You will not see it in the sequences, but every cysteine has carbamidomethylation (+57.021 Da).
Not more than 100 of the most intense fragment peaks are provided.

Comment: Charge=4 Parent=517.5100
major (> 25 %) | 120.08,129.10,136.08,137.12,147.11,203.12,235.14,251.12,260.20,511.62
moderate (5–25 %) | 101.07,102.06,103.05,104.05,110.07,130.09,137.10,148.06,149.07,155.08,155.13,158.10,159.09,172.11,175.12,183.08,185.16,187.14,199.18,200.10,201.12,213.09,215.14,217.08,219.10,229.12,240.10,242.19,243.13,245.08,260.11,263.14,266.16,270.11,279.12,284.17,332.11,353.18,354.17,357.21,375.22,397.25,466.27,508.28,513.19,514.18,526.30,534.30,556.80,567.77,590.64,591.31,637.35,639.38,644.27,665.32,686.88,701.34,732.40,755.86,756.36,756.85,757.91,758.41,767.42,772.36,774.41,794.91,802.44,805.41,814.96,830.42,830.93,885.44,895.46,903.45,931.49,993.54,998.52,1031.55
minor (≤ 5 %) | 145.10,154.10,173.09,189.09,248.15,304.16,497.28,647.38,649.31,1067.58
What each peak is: 147.11 (y1 +K) | 260.20 (y2 +L) | 375.22 (y3 +D) | 637.35 (y5 +YV) | 774.41 (y6 +H) | 903.45 (y7 +E) | 1031.55 (y8 +K) | 686.88 (y11 2+ +DLL) | 794.91 (y13 2+ +SE) | 830.42 (y14 2+ +A) | 279.12 (b2 +FM) | 129.10 (y1-H2O) | 130.09 (y1-NH3) | 242.19 (y2-H2O) | 357.21 (y3-H2O) | 885.44 (y7-H2O) | 251.12 (a2) | 332.11 (int SED) | 508.28 (int LKEH) | 101.07 (Q immonium) | 102.06 (E immonium) | 104.05 (M immonium) | 110.07 (H immonium) | 120.08 (F immonium) | 136.08 (Y immonium)
ID: FMQASEDLLKEHYVDLK via the M+1 peak [0.80] or FMQ(deam)ASEDLLKEHYVDLK [0.10]
The 1 Da shift has two readings: isotope or deamidation.
Source protein: Nucleoside diphosphate kinase A (NME1, P15531)
Protein positions: 40-56

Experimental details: The analysed material came from Homo sapiens. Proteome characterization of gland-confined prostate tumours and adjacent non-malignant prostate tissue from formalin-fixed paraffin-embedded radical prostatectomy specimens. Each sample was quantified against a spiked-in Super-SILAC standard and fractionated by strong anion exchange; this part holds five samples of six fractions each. Sample conditions: material: prostate tissue, formalin-fixed paraffin-embedded; method: Super-SILAC spike-in standard, SAX fractionation, Q Exactive; extract: whole cell protein extract, FASP digest. The proteins had been digested by trypsin. Method used for fragmentation: HCD.